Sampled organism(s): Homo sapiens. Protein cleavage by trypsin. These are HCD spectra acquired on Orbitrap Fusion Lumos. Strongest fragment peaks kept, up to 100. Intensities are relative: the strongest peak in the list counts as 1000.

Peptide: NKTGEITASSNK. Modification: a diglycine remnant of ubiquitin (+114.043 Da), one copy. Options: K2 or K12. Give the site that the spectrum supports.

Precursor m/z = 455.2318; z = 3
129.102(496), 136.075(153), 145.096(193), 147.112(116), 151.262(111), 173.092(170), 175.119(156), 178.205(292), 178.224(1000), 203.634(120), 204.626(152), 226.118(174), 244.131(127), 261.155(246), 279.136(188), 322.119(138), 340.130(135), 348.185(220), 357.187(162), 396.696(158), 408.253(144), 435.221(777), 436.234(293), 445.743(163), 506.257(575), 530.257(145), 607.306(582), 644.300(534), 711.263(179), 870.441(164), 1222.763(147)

The fragment evidence, y_4 at 435.221, y_5 at 506.257 and y_6 at 607.306, agrees with K2 but not with K12. Modified at K2: NK[+114.0429]TGEITASSNK.

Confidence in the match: 0.99
Fragment matches: 129.102 = y_1-H2O; 145.096 = TA-CO internal; 147.112 = y_1; 173.092 = TA internal; 244.131 = y_2-NH3; 261.155 = y_2; 348.185 = y_3; 357.187 = b_2; 435.221 = y_4; 506.257 = y_5; 530.257 = K[+114.0429]TGE internal; 607.306 = y_6; 644.300 = b_5